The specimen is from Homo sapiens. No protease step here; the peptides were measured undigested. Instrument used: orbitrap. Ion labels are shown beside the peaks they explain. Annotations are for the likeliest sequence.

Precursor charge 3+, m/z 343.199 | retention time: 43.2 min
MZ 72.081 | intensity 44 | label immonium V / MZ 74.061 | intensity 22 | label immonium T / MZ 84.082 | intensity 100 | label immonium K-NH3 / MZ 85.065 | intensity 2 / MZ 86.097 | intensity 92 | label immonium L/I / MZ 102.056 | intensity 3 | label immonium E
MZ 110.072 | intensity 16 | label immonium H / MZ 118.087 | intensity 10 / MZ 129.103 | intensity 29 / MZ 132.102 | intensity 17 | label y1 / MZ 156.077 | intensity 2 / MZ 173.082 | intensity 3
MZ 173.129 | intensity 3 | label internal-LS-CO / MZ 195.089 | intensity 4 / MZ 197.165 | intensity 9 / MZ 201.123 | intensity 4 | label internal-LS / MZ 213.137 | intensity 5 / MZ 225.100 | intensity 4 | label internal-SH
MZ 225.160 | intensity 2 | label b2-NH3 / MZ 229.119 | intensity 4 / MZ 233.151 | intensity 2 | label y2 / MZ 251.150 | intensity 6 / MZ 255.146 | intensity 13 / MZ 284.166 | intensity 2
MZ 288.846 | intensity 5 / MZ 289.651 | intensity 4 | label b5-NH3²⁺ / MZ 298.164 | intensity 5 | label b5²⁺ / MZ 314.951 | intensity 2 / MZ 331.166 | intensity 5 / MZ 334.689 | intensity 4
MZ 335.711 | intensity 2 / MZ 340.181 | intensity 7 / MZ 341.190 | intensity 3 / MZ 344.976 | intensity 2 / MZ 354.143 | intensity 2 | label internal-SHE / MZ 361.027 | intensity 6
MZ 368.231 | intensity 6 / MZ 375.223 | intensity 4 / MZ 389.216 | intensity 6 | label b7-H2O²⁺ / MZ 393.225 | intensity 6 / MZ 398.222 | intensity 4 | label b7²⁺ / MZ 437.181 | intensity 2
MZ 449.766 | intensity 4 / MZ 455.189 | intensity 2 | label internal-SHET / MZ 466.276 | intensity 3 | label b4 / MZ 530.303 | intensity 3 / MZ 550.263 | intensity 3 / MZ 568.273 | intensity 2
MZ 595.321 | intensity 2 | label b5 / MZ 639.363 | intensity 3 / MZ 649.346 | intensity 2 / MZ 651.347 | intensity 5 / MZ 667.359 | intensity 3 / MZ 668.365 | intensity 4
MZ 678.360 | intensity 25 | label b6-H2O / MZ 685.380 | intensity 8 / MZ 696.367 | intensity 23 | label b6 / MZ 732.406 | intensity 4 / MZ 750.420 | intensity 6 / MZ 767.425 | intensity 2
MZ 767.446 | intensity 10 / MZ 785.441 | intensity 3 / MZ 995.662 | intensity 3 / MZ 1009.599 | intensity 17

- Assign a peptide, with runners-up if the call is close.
  1. KLSHETVTI, probability 0.99

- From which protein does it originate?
  Small nuclear ribonucleoprotein Sm D1 (SNRPD1, P62314), residues 9 to 17.

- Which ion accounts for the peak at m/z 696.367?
  The signal at m/z 696.367 is annotated b6: the first 6 residues (KLSHET), charge 1+.